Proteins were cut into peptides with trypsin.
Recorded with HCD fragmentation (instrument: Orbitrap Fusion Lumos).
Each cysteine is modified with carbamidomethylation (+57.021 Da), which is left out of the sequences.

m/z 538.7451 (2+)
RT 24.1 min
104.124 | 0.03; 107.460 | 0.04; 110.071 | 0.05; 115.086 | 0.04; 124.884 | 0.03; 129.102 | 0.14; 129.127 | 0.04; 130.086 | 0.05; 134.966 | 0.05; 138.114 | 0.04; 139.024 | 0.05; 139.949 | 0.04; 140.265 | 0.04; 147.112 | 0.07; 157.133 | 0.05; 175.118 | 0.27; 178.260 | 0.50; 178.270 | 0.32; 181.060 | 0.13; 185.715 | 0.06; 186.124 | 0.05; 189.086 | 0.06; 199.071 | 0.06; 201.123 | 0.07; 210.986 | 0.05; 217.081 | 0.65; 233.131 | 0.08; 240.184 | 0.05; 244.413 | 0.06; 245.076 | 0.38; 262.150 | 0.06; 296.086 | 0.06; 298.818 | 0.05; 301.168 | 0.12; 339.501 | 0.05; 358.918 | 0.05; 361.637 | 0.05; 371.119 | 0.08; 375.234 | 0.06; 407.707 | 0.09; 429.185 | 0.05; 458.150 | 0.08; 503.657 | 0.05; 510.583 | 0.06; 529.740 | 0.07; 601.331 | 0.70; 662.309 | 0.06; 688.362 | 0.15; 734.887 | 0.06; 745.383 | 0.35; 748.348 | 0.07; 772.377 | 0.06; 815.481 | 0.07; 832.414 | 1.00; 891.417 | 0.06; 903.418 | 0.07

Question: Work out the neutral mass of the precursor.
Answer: First m/z − 1.00728, then × 2: 1075.476 Da.

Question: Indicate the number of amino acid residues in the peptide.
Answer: 10 residues.

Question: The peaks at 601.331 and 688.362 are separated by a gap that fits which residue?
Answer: The interval measures 87.031 and matches serine (S), residue mass 87.032.

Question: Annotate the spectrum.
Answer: 175.118 is y1 +R, 375.234 is y3 +SI, 601.331 is y5 +PE, 301.168 is y5++, 688.362 is y6 +S, 745.383 is y7 +G, 832.414 is y8 +S, 245.076 is b2 +DE, 407.707 is y8-H2O++, 371.119 is b4-H2O, 458.150 is b5-H2O, 217.081 is a2, 529.740 is precursor-H2O++, 201.123 is SI internal

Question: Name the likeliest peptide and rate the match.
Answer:
- DESGSPESIR (confident)

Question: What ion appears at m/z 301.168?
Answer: Ion: y5++. m/z: 301.168. Corresponds to the last 5 residues (PESIR), charge 2+.